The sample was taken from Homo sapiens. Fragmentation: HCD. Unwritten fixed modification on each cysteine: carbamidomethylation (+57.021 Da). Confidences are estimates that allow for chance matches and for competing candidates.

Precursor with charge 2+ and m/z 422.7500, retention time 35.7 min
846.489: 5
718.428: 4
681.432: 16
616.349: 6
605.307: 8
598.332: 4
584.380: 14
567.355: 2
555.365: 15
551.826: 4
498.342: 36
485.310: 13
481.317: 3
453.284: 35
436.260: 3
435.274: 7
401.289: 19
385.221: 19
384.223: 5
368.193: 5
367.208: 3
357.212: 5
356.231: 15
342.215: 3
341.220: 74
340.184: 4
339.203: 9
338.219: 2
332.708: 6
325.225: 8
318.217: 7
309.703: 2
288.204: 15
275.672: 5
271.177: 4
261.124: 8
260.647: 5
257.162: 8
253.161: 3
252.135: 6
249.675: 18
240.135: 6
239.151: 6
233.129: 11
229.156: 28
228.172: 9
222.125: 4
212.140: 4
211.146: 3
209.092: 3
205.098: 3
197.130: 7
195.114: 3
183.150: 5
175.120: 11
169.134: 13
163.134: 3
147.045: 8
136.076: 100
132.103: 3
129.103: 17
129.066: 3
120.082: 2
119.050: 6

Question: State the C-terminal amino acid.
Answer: Leucine or isoleucine, written L/I.

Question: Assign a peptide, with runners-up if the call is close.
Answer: {"YPVKQPL": "almost certain, 99%"}

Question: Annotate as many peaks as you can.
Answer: y1 (132.103); Y immonium (136.076); internal PV-CO (169.134); internal PV (197.130); y2-H2O (211.146); internal VK (228.172); y2 (229.156); a2 (233.129); internal KQ (257.162); b2 (261.124); internal PVK (325.225); y6-NH3^2 (332.708); y3-H2O (339.203); y6^2 (341.220); internal VKQ (356.231); y3 (357.212); internal PVKQ (453.284); y4 (485.310); y5-NH3 (567.355); y5 (584.380); b5-H2O (598.332); b5 (616.349); y6 (681.432)

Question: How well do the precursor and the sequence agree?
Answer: By calculation the m/z is 422.7500, which means an error of 0.0 ppm.